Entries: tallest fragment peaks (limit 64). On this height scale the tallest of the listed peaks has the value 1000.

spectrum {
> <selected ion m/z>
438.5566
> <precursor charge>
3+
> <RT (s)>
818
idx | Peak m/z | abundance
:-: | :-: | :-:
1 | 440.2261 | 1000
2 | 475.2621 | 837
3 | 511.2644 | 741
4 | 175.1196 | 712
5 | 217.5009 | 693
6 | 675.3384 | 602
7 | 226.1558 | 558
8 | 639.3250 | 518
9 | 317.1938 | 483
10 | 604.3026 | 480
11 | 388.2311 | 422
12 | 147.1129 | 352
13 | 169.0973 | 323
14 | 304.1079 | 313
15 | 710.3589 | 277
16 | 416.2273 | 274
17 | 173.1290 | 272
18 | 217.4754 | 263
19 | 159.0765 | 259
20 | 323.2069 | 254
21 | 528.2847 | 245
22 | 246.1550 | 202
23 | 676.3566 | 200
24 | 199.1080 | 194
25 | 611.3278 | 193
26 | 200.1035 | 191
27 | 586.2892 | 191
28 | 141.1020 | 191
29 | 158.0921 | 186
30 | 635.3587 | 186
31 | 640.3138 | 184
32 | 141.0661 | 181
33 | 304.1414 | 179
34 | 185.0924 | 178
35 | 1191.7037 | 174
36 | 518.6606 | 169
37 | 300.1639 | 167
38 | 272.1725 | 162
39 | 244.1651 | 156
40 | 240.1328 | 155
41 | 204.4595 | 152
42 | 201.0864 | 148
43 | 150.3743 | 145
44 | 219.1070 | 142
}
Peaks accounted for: {"440.2261": "b4", "475.2621": "y5", "511.2644": "b5", "175.1196": "y1", "675.3384": "y7", "639.3250": "b6", "317.1938": "y3", "604.3026": "y6", "388.2311": "y4", "710.3589": "b7", "159.0765": "internal-SA", "246.1550": "y2", "611.3278": "a6", "200.1035": "internal-AQ", "586.2892": "y6-H2O", "158.0921": "y1-NH3", "141.0661": "internal-SA-H2O", "300.1639": "y3-NH3", "201.0864": "internal-EA"}
Rank 1: RGPEAQAESAAAR
How sure: high
Modifications: none
Formula: C52H88N20O20
Calculated mass: 1312.6484 Da
Precursor mass error: -0.3 ppm
Intensity explained: 56%
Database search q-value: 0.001
Species: Bos taurus
Peptide ends: one end was not made by the enzyme
Residues whose order the peaks leave open: R1-E4

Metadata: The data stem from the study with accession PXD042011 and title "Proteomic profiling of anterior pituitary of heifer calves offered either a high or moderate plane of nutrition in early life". The sample was sourced from Bos taurus. For digestion, trypsin was used. Instrument = Q Exactive HF; fragmentation = HCD.